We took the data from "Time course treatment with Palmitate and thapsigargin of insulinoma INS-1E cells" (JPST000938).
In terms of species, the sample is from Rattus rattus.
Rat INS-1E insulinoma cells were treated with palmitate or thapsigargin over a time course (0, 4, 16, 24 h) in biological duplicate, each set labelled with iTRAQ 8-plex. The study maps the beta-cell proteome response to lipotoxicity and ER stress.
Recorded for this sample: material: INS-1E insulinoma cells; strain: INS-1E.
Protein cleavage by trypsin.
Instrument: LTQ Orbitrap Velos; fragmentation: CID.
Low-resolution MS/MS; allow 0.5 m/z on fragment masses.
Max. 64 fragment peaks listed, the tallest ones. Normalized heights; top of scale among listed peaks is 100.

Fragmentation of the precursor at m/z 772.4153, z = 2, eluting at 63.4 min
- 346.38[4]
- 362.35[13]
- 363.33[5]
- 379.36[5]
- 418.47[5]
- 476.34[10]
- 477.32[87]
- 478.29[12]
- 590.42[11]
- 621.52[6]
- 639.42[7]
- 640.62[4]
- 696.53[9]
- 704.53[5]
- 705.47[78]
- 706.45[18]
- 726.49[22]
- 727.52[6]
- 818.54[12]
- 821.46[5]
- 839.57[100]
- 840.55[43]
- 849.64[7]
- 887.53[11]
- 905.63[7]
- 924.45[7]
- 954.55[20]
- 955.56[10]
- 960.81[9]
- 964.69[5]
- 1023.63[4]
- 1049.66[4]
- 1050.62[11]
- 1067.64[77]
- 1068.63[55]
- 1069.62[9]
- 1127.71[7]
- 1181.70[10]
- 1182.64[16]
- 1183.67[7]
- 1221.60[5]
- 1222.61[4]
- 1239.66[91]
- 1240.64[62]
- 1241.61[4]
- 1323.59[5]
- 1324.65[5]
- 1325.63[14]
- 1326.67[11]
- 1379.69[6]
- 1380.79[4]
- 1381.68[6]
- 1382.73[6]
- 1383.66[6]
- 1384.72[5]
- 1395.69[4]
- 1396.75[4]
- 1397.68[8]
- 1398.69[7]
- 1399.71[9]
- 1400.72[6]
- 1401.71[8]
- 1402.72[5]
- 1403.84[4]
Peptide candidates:
  (+304.21)-GDLDISYITSR (prob. 99%)
Molecular formula: C60[13C]7H110N17[15N]O23
Theoretical neutral mass: 1542.8196 Da
Precursor error: -2.3 ppm
Explained intensity: 59%
Peak annotations:
476.34  y4
639.42  y5
726.49  y6
839.57  y7
954.55  y8
1067.64  y9
1182.64  y10
362.35  b1
477.32  b2
590.42  b3
705.47  b4
818.54  b5
905.63  b6
1181.70  b8
621.52  y5-H2O
821.46  y7-H2O
1049.66  y9-H2O
887.53  b6-H2O
1050.62  b7-H2O or y9-NH3
478.29  b2 isotope
640.62  y5 isotope
706.45  b4 isotope
727.52  y6 isotope
840.55  y7 isotope
955.56  y8 isotope
1183.67  y10 isotope